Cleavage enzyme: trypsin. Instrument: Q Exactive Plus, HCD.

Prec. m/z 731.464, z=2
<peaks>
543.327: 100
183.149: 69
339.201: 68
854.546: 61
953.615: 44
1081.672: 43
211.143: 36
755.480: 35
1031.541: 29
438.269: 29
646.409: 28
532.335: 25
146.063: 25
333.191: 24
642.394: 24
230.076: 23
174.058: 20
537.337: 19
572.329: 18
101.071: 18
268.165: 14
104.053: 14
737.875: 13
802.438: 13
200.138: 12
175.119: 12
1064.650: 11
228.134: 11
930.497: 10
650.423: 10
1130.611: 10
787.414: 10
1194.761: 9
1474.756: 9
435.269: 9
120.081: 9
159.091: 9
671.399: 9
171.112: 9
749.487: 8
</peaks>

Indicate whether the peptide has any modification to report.
Negative.

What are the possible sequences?
VAPIQVVIVPIWK
Probability: 0.99

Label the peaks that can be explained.
y(2) (333.191) | y(4) (543.327) | y(5) (642.394) | y(6) (755.480) | y(7) (854.546) | y(8) (953.615) | y(9) (1081.672) | y(10) (1194.761) | y(11)++ (646.409) | b(2) (171.112) | b(3) (268.165) | y(9)-NH3 (1064.650) | PI-CO internal (183.149) | QV-CO internal (200.138) | PI internal (211.143) | QV internal (228.134) | PIQ internal (339.201) | PIQV internal (438.269) | PIQVV internal (537.337) | PIQVVI internal (650.423) | immonium Q (101.071) | immonium W (159.091)